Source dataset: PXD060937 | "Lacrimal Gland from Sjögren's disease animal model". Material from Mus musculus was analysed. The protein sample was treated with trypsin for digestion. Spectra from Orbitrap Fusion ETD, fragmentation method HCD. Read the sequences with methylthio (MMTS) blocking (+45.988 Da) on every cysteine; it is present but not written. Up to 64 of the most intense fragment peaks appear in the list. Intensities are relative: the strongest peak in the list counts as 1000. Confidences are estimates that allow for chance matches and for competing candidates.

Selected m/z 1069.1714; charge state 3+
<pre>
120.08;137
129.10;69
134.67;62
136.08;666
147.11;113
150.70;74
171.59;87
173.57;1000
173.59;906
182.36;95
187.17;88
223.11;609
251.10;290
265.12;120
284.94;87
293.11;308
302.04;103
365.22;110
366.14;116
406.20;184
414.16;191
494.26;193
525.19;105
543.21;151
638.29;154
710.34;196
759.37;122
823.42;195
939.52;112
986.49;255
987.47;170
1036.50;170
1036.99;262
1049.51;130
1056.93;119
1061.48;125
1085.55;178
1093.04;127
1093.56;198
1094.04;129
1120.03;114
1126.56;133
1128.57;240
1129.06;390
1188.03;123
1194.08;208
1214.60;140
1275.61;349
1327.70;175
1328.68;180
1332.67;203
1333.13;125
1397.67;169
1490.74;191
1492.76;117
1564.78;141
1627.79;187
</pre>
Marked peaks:
immonium Y: 136.08
a2: 223.11
y19^2 M+1: 1129.06
y21^2: 1275.61
internal YE: 293.11
b2: 251.10
y8: 986.49
y19^2: 1128.57
y20^2: 1194.08
y6: 710.34
y7: 823.42
y4: 494.26
y12: 1490.74
b3: 414.16
y13: 1627.79
internal YEL: 406.20
y9: 1085.55
y11: 1327.70
y17^2: 1036.50
b5-18: 638.29
b4: 543.21
y10: 1214.60
immonium F: 120.08
y18^2: 1093.04
internal YE-28: 265.12
y19-17^2: 1120.03
y1: 147.11
y3: 365.22
b4-18: 525.19
y1-18: 129.10
Proposed sequence: SYYELYMAISDELHYLEVYLTDEFAK (confidence 0.99)
Mods: none; Calculated monoisotopic mass: 3204.4889 Da; Intensity explained: 56%; Source protein: Vacuolar protein sorting-associated protein 35 (Vps35, Q9EQH3); Species: Mus musculus; Order taken from the database: S1-Y2, S10-L13, T21-D22, F24-A25